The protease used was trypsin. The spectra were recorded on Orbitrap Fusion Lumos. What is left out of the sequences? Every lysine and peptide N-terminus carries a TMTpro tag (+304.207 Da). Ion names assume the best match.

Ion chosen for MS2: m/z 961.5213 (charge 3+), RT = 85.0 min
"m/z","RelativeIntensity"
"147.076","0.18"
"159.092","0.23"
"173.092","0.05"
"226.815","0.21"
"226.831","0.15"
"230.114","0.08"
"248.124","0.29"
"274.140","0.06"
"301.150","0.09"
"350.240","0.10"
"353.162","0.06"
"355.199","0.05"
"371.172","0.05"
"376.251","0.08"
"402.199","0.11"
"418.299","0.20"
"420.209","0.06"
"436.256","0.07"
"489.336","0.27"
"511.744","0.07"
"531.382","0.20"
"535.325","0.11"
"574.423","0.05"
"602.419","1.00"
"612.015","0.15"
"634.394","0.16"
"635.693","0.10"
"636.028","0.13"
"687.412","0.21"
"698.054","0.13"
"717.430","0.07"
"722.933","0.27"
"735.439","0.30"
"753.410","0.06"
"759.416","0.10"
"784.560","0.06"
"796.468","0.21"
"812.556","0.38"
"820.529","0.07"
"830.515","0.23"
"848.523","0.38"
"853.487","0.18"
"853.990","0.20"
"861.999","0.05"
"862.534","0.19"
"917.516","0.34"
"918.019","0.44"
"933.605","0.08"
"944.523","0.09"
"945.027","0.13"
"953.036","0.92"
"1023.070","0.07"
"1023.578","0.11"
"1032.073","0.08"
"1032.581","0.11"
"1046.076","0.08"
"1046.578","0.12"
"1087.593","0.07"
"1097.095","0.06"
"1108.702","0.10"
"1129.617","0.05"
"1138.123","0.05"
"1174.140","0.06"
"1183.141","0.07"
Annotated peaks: 147.076 [y1] | 159.092 [immonium W] | 173.092 [int TA] | 230.114 [y2-18] | 248.124 [y2] | 274.140 [int TTA] | 301.150 [y3-18] | 402.199 [y4-18] | 418.299 [b1] | 420.209 [y4] | 531.382 [b2] | 574.423 [a3] | 602.419 [b3] | 687.412 [b10^2] | 722.933 [b11^2] | 784.560 [a5] | 796.468 [b12^2] | 812.556 [b5] | 853.487 [b13^2] | 853.990 [b13^2+i] | 917.516 [b14^2] | 918.019 [b14^2+i] | 944.523 [b15-17^2] | 945.027 [b15-17^2+i] | 953.036 [b15^2] | 1046.076 [b16^2] | 1046.578 [b16^2+i] | 1087.593 [b17-18^2] | 1108.702 [b8] | 1138.123 [b18-18^2]
Putative peptide: LIAPLPAQHQAFNQAWTTAVTATQ 99%
Elemental formula: C125[13C]7H205N33[15N]2O37
Calculated mass: 2881.5411 Da
Bond coverage: 15 of 23
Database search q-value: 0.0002
Observed mass: 2881.542 Da